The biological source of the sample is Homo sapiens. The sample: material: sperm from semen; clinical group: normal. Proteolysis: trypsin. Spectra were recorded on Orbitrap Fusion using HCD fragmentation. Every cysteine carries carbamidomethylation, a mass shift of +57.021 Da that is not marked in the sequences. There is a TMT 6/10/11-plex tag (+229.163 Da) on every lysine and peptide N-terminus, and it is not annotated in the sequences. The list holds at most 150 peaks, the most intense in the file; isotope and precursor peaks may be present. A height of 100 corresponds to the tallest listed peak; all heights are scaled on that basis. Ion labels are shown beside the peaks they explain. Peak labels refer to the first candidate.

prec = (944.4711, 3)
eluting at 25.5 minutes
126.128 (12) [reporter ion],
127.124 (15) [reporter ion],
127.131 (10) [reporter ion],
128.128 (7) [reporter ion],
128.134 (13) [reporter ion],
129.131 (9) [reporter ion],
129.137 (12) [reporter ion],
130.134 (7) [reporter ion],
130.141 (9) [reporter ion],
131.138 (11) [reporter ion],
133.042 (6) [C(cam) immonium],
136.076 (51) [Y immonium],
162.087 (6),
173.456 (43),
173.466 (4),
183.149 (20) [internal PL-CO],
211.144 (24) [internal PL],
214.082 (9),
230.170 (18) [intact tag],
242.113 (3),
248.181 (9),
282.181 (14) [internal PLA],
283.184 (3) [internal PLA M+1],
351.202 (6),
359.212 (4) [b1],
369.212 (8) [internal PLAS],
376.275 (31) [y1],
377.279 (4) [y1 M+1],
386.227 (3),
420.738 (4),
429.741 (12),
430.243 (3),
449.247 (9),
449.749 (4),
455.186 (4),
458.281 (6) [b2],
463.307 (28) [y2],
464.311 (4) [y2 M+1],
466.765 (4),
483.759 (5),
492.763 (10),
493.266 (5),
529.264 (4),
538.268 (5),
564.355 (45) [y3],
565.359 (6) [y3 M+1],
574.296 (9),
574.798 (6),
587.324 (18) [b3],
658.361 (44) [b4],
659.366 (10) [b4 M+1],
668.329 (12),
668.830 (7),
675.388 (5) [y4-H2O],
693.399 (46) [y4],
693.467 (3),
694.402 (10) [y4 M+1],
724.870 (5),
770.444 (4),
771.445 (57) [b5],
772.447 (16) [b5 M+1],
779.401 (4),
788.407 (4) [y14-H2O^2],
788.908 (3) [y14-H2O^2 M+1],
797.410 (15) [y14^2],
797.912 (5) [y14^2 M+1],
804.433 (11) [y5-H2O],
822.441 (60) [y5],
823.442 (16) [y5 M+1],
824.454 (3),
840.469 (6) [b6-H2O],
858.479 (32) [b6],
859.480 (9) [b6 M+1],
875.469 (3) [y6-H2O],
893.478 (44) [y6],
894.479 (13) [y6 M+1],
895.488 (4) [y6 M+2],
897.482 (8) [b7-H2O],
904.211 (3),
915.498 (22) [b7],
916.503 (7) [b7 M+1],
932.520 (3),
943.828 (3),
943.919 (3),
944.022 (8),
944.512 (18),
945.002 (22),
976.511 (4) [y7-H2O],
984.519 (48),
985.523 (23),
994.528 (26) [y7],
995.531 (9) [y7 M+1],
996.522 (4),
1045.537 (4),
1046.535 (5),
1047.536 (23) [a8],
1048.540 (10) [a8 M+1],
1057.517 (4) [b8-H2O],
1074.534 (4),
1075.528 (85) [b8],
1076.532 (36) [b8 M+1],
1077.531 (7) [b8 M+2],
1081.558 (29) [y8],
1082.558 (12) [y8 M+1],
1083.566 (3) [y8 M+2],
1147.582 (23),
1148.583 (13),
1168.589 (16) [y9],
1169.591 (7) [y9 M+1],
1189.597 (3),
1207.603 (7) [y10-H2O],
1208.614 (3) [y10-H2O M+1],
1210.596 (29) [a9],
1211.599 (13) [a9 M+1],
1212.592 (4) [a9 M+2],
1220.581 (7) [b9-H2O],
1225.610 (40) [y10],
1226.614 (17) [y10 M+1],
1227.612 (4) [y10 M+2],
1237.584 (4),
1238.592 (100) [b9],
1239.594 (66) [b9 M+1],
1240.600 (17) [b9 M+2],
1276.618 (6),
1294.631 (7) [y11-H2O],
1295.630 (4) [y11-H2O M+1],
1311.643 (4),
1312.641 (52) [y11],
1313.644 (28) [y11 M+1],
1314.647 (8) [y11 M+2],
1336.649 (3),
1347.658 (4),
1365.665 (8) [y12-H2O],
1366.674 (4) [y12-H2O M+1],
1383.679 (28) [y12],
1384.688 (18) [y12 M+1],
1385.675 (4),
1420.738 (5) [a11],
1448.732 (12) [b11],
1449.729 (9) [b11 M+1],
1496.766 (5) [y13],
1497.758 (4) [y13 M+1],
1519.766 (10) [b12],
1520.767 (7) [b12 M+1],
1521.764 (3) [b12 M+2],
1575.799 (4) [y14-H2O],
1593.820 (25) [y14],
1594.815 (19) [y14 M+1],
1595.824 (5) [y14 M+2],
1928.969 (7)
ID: EVEALSGCYPLASGSSTAEETSK - firm
Modified residues: only the fixed ones; Error: -1.2 ppm; Share of listed intensity explained: 80%; Organism: Homo sapiens; Order taken from the database: none